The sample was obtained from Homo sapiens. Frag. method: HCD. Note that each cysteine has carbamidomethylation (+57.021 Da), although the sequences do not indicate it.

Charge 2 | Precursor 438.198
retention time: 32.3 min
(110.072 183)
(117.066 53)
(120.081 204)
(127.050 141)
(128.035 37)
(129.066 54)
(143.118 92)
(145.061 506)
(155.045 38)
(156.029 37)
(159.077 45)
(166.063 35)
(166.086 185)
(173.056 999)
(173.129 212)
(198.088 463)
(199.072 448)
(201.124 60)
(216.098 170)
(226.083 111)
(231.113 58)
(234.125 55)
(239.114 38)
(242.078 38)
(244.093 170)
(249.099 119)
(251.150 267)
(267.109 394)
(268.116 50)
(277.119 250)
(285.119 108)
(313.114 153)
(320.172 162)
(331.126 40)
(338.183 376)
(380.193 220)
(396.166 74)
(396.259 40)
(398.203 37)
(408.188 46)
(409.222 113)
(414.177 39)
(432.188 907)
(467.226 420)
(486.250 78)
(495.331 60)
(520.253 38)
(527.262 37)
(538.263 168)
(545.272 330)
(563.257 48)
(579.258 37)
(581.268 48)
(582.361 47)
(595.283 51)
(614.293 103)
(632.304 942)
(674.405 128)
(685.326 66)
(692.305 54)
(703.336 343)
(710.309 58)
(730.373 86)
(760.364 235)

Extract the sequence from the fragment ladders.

For precursor m/z 438.198 and charge 2+: neutral mass 874.381 Da.

y series, C-terminal residue first, counted from water plus a proton (19.018):
y1 166.086: +147.068 = F
y3 432.188: +266.102 = a gap consistent with E + H
y4 545.272: +113.084 = L/I
y5 632.304: +87.032 = S
y6 703.336: +71.032 = A
y7 760.364: +57.028 = G
MH+ minus the last y ion: 115.02 = possibly D

b ladder, read from the N-terminal end, beginning with a proton (1.007):
b2 173.056: +172.049 = a gap consistent with D + G
b3 244.093: +71.037 = A
b4 331.126: +87.033 = S
b6 581.268: +250.142 = a gap consistent with H + L/I
b7 710.309: +129.041 = E
The gap from the last b ion to the whole peptide (MH+, less water) is 147.07, which corresponds to F

Given the precursor mass, the b ion at 581.268 and the y ion at 432.188 break bonds that are 137.06 apart: H

The steps fix <gap 115.02>GASLHEF, where a mass stands for residues that they leave open. I and L are not distinguished.

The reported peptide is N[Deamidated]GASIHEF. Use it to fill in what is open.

Gap 115.02 -> N[Deamidated] (115.027)
Calculated mass 874.382 Da; observed 874.381 Da.

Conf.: very high
Matched peaks:
immonium H	110.072
immonium F	120.081
GA internal	129.066
a2+	145.061
b2-H2O+	155.045
b2-NH3+	156.029
AS internal	159.077
y1+	166.086
b2+	173.056
SI-CO internal	173.129
SI internal	201.124
a3+	216.098
b3-H2O+	226.083
HE-CO internal	239.114
b3+	244.093
HE-H2O internal	249.099
IH internal	251.150
HE internal	267.109
y2-H2O+	277.119
b4-H2O+	313.114
SIH-H2O internal	320.172
b4+	331.126
SIH internal	338.183
IHE internal	380.193
ASIH internal	409.222
y3-H2O+	414.177
y3+	432.188
SIHE internal	467.226
y4-H2O+	527.262
y4+	545.272
b6-H2O+	563.257
b6+	581.268
y5-H2O+	614.293
y5+	632.304
y6-H2O+	685.326
b7-H2O+	692.305
y6+	703.336
b7+	710.309
y7+	760.364